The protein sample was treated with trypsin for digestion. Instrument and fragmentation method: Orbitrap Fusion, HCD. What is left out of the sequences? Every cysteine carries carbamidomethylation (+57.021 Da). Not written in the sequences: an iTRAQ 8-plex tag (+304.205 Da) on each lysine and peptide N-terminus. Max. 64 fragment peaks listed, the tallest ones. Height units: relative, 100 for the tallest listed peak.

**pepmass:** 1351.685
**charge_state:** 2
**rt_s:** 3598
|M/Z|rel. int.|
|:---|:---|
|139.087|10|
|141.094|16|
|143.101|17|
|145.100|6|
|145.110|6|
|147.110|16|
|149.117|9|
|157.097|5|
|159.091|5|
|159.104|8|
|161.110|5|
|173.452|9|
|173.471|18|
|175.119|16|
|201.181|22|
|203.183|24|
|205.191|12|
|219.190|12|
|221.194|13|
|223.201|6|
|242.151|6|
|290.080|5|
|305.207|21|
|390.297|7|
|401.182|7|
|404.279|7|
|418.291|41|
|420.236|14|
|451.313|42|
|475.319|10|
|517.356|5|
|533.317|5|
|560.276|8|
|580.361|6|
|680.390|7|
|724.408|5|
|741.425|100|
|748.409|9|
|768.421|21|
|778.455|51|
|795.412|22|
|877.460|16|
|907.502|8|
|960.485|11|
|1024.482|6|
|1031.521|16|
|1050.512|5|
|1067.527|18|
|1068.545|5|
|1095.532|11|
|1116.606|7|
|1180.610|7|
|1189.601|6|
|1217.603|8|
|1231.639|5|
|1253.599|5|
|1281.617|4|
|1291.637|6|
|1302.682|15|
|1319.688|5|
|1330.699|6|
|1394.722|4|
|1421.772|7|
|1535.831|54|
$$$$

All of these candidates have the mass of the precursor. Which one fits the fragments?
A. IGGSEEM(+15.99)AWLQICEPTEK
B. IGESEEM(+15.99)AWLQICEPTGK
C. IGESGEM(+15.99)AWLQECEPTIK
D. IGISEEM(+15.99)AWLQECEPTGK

Answer: A

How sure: 99%
Identified fragments:
ion	m/z
immonium W	159.091
a1	390.297
b1	418.291
y1	451.313
b2	475.319
y2	580.361
b5	748.409
y4	778.455
y10-H2O^2	795.412
b6	877.460
y5	907.502
b7-CH4SO	960.485
b7	1024.482
b8-CH4SO	1031.521
y6-NH3	1050.512
y6	1067.527
b8	1095.532
y7	1180.610
b9-CH4SO	1217.603
b9	1281.617
y8-NH3	1291.637
parent-CH4SO^2	1319.688
y9	1421.772